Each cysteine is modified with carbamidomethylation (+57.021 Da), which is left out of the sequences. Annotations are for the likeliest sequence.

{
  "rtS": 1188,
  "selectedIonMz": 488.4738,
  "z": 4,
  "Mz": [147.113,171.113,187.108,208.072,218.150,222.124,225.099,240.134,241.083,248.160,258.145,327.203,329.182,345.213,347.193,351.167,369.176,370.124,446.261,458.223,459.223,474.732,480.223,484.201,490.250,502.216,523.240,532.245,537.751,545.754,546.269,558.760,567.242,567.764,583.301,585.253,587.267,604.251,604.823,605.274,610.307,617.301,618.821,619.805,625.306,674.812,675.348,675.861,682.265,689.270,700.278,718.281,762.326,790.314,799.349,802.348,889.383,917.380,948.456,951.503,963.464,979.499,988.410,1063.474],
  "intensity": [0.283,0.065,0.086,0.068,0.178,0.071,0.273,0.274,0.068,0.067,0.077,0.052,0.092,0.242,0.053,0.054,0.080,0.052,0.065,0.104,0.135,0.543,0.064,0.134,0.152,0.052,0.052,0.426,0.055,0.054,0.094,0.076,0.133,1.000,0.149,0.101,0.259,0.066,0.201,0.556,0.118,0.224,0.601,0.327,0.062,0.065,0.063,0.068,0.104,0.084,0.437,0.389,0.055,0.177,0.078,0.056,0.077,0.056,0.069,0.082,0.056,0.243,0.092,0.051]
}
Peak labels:
* 147.113 = y1
* 248.160 = y2
* 345.213 = y3
* 446.261 = y4
* 948.456 = y8
* 474.732 = y8 2+
* 1063.474 = y9
* 532.245 = y9 2+
* 567.764 = y10 2+
* 617.301 = y11 2+
* 674.812 = y12 2+
* 258.145 = b2
* 502.216 = b4
* 327.203 = y3-H2O
* 523.240 = y9-H2O 2+
* 558.760 = y10-H2O 2+
* 240.134 = b2-H2O
* 369.176 = b3-H2O
* 484.201 = b4-H2O
* 585.253 = b5-H2O
* 700.278 = b6-H2O
* 799.349 = b7-H2O
* 171.113 = internal VA
Call: EKEDTDVADGCRETPTK
Certainty: 99%
Mods: only the fixed ones; Calculated mass: 1949.8636 Da; Mass error: +1.3 ppm; Backbone bonds with an ion: 11 of 16; Source protein: Protein AHNAK2 (AHNAK2, Q8IVF2)

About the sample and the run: The sample originates from Homo sapiens. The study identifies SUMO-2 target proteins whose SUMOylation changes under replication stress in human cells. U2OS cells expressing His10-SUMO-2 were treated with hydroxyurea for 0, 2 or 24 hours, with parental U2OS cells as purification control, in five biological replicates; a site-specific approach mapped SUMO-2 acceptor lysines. Recorded for this sample: strain: U2OS; treatment: hydroxyurea; time: 24 h; extract: His10-SUMO-2 conjugate purification (denaturing). Protease used: trypsin. Ions fragmented via HCD.